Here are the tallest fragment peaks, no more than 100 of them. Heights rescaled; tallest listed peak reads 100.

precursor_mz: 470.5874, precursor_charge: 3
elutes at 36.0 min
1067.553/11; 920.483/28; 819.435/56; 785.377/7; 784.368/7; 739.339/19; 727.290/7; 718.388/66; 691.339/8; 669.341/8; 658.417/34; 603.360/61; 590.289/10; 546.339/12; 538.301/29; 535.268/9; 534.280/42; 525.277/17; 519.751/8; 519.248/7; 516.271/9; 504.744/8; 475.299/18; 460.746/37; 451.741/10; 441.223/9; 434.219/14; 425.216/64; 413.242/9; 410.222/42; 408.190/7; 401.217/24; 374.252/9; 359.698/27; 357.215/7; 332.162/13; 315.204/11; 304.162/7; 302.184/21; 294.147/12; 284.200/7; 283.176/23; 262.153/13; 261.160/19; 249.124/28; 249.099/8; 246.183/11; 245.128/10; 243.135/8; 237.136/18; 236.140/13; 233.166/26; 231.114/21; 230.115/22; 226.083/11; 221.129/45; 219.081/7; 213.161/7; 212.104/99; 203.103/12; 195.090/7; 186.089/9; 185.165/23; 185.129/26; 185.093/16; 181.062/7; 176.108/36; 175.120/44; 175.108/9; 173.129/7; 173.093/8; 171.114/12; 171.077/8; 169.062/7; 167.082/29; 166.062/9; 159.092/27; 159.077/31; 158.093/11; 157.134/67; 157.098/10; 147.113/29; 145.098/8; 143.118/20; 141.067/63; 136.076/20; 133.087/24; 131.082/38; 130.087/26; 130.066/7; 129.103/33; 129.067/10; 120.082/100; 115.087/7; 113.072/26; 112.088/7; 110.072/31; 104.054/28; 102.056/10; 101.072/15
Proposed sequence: GTAIFTTN(deam)GATARK, 0.99
Elemental formula: C60H100N18O21
Monoisotopic mass: 1408.7310 Da
Error: +6.6 ppm
Intensity explained: 59%
Bond coverage: 11 of 13
Source protein: Methylmalonate-semialdehyde/malonate-semialdehyde dehydrogenase [acylating], mitochondrial (ALDH6A1, Q02252)
Residues: 446-459
Taxon: Homo sapiens
Precursor neutral mass: 1408.740 Da
Interpreted peaks: GA-28 internal 101.072 | Imm-R-17 112.088 | Imm-F 120.082 | GA internal 129.067 | y1-18 129.103 | y1-17 130.087 | a2 131.082 | b2-18 141.067 | TA-28 internal 145.098 | y1 147.113 | AI-28 internal 157.134 | b2 159.077 | TA internal 173.093 | TT-28 internal 175.108 | TT-18 internal 185.093 | AI internal 185.129 | TT internal 203.103 | b3-18 212.104 | FT-28 internal 221.129 | b3 230.115 | FT-18 internal 231.114 | IF-28 internal 233.166 | FT internal 249.124 | IF internal 261.160 | y6^2+ 302.184 | y7^2+ 359.698 | y3 374.252 | y8-18^2+ 401.217 | y8^2+ 410.222 | y9-18^2+ 451.741 | y9^2+ 460.746 | y4 475.299 | y10-18^2+ 525.277 | y10^2+ 534.280 | y5 546.339 | y6 603.360 | y7 718.388 | y8 819.435 | y9 920.483 | y10 1067.553

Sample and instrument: Derived from Homo sapiens. The sample: method: Q Exactive, LC-MS/MS. Peptide fragmentation: HCD.